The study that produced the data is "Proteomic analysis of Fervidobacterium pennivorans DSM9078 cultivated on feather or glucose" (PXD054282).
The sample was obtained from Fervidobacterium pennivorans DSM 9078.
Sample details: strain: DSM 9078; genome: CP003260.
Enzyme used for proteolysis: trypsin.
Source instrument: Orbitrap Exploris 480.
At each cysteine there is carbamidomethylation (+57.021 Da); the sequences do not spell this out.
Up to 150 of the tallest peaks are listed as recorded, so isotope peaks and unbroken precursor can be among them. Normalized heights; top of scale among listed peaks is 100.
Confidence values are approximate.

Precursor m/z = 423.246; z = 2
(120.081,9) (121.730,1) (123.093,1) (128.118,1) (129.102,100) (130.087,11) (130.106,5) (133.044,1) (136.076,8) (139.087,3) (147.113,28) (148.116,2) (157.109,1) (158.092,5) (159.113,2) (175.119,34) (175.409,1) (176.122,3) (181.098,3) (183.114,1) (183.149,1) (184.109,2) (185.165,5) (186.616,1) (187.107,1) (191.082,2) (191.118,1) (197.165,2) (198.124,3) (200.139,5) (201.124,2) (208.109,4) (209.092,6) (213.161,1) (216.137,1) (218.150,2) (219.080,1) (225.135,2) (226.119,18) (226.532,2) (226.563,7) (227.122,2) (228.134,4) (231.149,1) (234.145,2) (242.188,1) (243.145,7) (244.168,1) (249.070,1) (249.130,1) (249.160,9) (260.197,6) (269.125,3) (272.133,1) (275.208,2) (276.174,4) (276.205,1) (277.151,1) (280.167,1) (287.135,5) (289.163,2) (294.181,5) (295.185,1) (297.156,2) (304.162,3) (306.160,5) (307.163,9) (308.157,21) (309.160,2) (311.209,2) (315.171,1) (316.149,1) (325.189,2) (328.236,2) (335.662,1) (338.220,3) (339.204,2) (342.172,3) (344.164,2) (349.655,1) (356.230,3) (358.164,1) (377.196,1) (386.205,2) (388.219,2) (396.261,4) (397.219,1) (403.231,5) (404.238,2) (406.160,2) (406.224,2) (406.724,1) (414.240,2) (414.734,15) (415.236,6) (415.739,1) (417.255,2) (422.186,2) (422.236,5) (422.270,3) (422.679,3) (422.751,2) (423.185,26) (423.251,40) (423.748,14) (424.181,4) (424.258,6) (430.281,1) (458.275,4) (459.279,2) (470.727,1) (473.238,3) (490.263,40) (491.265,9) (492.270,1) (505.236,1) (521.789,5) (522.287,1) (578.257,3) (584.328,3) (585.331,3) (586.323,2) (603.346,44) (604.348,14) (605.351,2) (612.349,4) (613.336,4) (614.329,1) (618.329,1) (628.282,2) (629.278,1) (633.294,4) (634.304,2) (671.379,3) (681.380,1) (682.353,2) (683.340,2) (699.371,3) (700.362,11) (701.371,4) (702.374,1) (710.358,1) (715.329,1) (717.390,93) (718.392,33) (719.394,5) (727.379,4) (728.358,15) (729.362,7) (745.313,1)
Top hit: KNISVER (prob. 0.99)
PTMs: none; Theoretical neutral mass: 844.4767 Da; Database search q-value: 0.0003; Source protein: Asp23/Gls24 family envelope stress response protein (Ferpe_0333, H9UAD1); Residues: 37-43; Organism: Fervidobacterium pennivorans
Peaks accounted for:
157.11,y1-H2O
158.09,y1-NH3
159.11,internal SV-CO
175.12,y1
176.12,y1 isotope
183.11,internal IS-H2O
187.11,internal SV
200.14,internal NI-CO
201.12,internal IS
225.14,b2-H2O
226.12,b2-NH3
227.12,b2-NH3 isotope
228.13,internal NI
243.15,b2
287.14,y2-NH3
304.16,y2
316.15,internal SVE
328.24,a3
338.22,b3-H2O
339.20,b3-NH3
356.23,b3
386.21,y3-NH3
403.23,y3
404.24,y3 isotope
414.24,parent-H2O++
414.73,parent-NH3++
415.24,parent-NH3++ isotope
415.74,parent-NH3++ 2nd isotope
473.24,y4-NH3
490.26,y4
491.27,y4 isotope
492.27,y4 2nd isotope
586.32,y5-NH3
603.35,y5
604.35,y5 isotope
605.35,y5 2nd isotope
671.38,b6
700.36,y6-NH3
701.37,y6-NH3 isotope
702.37,y6-NH3 2nd isotope
717.39,y6
718.39,y6 isotope
719.39,y6 2nd isotope